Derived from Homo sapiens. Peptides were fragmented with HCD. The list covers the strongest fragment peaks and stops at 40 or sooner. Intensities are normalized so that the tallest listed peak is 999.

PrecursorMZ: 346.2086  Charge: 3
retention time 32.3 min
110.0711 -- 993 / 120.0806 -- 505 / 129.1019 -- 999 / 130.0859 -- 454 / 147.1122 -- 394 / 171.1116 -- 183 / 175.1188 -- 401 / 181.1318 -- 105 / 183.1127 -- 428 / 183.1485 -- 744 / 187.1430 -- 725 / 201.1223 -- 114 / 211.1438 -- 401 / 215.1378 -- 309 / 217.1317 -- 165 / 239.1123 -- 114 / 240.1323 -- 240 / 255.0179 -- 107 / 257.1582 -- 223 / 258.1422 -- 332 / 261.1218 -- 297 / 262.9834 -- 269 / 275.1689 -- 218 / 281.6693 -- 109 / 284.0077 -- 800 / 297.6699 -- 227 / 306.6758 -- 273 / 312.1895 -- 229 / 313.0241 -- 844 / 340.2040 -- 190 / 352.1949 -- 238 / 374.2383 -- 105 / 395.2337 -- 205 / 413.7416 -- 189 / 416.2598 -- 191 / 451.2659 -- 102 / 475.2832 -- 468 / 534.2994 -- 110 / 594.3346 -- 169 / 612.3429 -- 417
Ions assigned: y1+ +K at 147.1122 | y2+ +Q at 275.1689 | y3+ +V at 374.2383 | y4+ +T at 475.2832 | y5+ +H at 612.3429 | y5++ at 306.6758 | y7++ +TL at 413.7416 | b2+ +PL at 211.1438 | b3+ +T at 312.1895 | b5++ +LH at 281.6693 | y1-H2O+ at 129.1019 | y1-NH3+ at 130.0859 | y2-H2O+ at 257.1582 | y2-NH3+ at 258.1422 | y5-H2O+ at 594.3346 | y5-H2O++ at 297.6699 | a2+ at 183.1485 | parent-H2O+++ at 340.2040 | internal TV-H2O at 183.1127 | internal LT-CO at 187.1430 | internal TV at 201.1223 | internal LT at 215.1378 | internal HT at 239.1123 | internal TLH at 352.1949 | internal LHTV at 451.2659 | imm. H at 110.0711
Best candidate: PLTLHTVQK (prob. 99%)
Mods: none | Elemental formula: C47H81N13O13 | Precursor mass error: -3.6 ppm | Intensity explained: 67% | Backbone bonds with an ion: 7 of 8 | Observed mass: 1035.604 Da